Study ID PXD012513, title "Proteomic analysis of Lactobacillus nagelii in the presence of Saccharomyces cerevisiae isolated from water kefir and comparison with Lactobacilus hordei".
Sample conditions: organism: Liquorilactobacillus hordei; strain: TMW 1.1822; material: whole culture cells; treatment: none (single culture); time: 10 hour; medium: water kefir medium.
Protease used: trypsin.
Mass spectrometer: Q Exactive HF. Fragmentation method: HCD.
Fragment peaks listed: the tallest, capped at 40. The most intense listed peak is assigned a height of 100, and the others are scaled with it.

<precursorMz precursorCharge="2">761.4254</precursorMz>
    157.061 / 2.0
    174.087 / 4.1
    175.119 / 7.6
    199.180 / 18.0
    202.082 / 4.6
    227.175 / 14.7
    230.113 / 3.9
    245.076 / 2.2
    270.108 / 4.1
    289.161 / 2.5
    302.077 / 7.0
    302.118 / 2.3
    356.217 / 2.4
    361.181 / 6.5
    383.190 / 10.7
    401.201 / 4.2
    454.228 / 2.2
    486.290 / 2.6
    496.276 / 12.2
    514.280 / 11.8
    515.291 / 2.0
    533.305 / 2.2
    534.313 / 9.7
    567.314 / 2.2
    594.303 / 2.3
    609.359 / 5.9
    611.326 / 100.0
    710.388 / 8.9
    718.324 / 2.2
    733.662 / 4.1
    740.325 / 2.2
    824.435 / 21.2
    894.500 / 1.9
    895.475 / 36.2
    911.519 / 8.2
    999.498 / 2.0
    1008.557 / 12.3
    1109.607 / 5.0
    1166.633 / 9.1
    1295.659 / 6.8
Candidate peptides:
  ILEGTIANVPPQGGR, 99%
Modified residues: none
Calculated monoisotopic mass: 1520.8311 Da
Share of listed intensity explained: 79%
Bonds covered: 11 of 14
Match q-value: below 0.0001
Neutral mass: 1520.836 Da
Order taken from the database: P11-Q12
Peak annotations: {"y1": 175.119, "a2": 199.180, "b2": 227.175, "y3": 289.161, "b3": 356.217, "int(LEGT)": 401.201, "a5": 486.290, "b5-H2O": 496.276, "b5": 514.280, "y6-NH3": 594.303, "b6-H2O": 609.359, "y6": 611.326, "y7": 710.388, "y8": 824.435, "b9-NH3": 894.500, "y9": 895.475, "b9": 911.519, "b10": 1008.557, "y11": 1109.607, "y12": 1166.633, "y13": 1295.659}